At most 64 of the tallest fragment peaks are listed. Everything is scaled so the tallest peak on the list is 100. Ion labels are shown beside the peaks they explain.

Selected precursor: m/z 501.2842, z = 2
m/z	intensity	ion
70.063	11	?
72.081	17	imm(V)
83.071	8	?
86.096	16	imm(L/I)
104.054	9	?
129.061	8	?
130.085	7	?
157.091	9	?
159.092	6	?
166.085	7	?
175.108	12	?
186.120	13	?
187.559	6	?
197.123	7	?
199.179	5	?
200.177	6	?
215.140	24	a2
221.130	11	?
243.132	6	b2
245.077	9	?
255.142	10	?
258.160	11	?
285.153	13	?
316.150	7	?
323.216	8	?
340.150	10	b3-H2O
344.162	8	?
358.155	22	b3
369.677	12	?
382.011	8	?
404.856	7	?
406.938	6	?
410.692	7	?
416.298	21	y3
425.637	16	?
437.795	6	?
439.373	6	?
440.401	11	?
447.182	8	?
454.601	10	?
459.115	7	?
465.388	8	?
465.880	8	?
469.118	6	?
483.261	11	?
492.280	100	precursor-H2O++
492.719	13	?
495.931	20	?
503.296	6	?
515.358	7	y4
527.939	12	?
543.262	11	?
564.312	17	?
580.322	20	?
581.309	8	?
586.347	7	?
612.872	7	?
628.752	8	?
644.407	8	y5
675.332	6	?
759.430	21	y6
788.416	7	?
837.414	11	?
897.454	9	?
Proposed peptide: EIDEVIKR
How sure: 0.95
Close rivals: none
Chemical formula: C43H76N12O15 | Theoretical neutral mass: 1000.5553 Da | Precursor error: -1.5 ppm | Share of listed intensity explained: 34% | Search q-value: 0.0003 | Source protein: aldehyde dehydrogenase (NAD(+)) (L484_014994, W9RMT5) | Residues the ladder does not order: E1-I2, I6-R8

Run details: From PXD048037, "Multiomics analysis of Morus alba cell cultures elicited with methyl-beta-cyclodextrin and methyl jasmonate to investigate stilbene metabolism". The sample analysed here came from Morus alba. Experimental condition: material: suspension culture cells; extract: total protein, phenol extraction, tryptic digest; time: 48 h. Peptides were produced with trypsin as the protease. The spectra come from 6550 iFunnel Q-TOF LC/MS, and fragmentation was by CID.